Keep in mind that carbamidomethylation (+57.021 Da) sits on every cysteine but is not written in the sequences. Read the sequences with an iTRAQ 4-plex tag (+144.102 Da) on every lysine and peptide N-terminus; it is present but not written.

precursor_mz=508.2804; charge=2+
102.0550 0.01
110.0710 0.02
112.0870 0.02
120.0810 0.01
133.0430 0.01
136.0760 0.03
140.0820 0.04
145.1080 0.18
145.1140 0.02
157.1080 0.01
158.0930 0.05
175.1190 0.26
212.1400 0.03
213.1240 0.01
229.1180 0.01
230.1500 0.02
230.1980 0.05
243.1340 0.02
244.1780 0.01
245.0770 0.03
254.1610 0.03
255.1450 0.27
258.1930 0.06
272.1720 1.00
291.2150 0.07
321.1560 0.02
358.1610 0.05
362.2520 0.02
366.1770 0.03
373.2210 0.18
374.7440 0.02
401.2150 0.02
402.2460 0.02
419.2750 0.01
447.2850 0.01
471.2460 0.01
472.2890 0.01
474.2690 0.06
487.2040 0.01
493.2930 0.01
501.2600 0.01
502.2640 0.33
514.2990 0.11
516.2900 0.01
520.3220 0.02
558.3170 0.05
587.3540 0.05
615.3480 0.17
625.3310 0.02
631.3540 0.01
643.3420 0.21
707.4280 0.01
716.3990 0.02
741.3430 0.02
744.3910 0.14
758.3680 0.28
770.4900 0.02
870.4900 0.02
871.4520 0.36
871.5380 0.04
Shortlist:
#1 IDELEPR: 99%
PTMs: only the fixed ones
Elemental formula: C41[13C]3H74N11[15N]O15
Error: -0.5 ppm
Explained intensity: 78%
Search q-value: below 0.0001
Protein: Neutral alpha-glucosidase AB (Ganab, Q8BHN3)
Location: 103-109
Order not shown by the fragments: none
Identified fragments: imm. E at 102.06, imm. R-NH3 at 112.09, tag ion at 145.11, y1-H2O at 157.11, y1-NH3 at 158.09, y1 at 175.12, a1 at 230.20, internal EL at 243.13, internal DE at 245.08, y2-H2O at 254.16, y2-NH3 at 255.15, b1 at 258.19, y2 at 272.17, internal DEL at 358.16, b2 at 373.22, y3 at 401.22, a3 at 474.27, internal DELE at 487.20, b3 at 502.26, y4 at 514.30, a4 at 587.35, b4 at 615.35, y5-H2O at 625.33, y5 at 643.34, a5 at 716.40, y6-NH3 at 741.34, b5 at 744.39, y6 at 758.37

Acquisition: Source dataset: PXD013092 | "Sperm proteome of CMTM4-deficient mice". Species sampled: Mus musculus. Sample details: material: sperm; itraq mix: Cmtm4 knockout and wild type. The protease here was trypsin. Note that the instrument was Q Exactive.